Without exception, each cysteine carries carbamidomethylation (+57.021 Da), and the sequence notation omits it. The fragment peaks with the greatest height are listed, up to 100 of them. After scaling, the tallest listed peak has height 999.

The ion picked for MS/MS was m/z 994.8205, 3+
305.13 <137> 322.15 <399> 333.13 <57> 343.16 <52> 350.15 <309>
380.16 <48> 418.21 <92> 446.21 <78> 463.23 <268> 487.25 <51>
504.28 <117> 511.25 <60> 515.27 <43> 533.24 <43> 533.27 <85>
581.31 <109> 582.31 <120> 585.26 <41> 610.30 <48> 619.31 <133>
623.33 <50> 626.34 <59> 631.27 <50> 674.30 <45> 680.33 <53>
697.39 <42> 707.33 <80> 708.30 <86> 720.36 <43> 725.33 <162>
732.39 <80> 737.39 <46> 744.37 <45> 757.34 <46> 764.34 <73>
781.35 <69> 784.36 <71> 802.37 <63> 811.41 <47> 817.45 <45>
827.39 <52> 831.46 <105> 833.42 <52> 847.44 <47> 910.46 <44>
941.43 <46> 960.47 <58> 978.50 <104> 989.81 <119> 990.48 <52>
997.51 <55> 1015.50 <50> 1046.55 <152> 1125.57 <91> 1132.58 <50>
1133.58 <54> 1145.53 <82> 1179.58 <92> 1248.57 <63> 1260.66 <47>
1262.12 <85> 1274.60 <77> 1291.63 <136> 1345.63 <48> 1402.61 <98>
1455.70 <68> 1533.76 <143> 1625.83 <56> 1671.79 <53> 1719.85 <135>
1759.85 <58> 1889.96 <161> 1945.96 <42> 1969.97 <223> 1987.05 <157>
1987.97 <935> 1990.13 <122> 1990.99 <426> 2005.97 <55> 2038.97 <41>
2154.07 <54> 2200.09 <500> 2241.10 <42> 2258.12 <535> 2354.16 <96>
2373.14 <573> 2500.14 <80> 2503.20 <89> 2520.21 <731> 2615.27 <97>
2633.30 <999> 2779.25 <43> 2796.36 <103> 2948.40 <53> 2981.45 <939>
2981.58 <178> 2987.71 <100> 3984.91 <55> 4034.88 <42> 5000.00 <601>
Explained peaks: 504.28 y4, 619.31 y5 +D, 732.39 y6 +L, 831.46 y7 +V, 1046.55 y9 +NT, 1291.63 y11 +NM, 1533.76 y13 +IE, 1719.85 y14 +W, 1889.96 y16 +AV, 2258.12 y20, 2373.14 y21 +D, 2520.21 y22 +F, 2633.30 y23 +L, 2796.36 y24 +Y, 350.15 b2 +WY, 463.23 b3 +L, 610.30 b4 +F, 725.33 b5 +D, 487.25 y4-NH3, 515.27 y9-NH3^2, 1274.60 y11-NH3, 1987.97 y17-NH3, 2241.10 y20-NH3, 2503.20 y22-NH3, 2615.27 y23-H2O, 707.33 b5-H2O, 764.34 b6-H2O, 960.47 b8-H2O, 322.15 a2, 582.31 a4, 446.21 MNTV internal
Hits:
#1 WYLFDGPVDAVWIENMNTVLDDNKK (prob. 99%)
Mods: none; Formula: C137H200N32O41S; Calculated monoisotopic mass: 2981.4269 Da; Precursor error: +4.3 ppm; Intensity explained: 50%; Cleavages seen: 14 of 24; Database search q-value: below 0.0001; Neutral mass: 2981.440 Da; Order not fixed by the main ion series: G6-D9, A10-V11, I13-E14, N15-M16, N17-T18, D22-K25

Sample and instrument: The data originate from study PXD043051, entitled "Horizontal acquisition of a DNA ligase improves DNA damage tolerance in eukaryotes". The sample analysed here came from Adineta vaga. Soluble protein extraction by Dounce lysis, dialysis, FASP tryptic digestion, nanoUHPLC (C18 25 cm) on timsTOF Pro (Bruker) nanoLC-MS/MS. Digestion of the proteins employed trypsin. Mass spectrometer used: timsTOF Pro.